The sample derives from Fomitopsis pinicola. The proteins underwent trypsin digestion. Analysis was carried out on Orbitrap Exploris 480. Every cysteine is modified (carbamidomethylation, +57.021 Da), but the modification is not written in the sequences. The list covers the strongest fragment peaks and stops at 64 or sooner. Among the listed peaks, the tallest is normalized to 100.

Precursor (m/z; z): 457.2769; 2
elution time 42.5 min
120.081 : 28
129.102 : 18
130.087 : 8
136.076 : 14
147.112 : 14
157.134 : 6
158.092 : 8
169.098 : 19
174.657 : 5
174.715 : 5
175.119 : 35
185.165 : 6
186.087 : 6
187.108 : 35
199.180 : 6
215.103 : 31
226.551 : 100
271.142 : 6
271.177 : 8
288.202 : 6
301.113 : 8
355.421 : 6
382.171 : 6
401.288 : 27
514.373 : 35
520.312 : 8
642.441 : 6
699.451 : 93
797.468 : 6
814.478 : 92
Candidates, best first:
* VDGQILLR, almost certain
Modified residues: none; Calculated mass: 912.5393 Da; Precursor error: -0.0 ppm; Explained intensity: 60%; Backbone bonds with an ion: 6 of 7; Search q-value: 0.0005; Protein: Carboxylic ester hydrolase (FOMPIDRAFT_1156199, S8EJQ6); Residues: 324-331; Precursor neutral mass: 912.539 Da
Peak annotations:
* 699.451 = y6
* 814.478 = y7
* 514.373 = y4
* 175.119 = y1
* 187.108 = a2
* 215.103 = b2
* 401.288 = y3
* 158.092 = y1-17
* 301.113 = internal DGQ
* 271.177 = y2-17
* 186.087 = internal GQ
* 382.171 = b4-18
* 288.202 = y2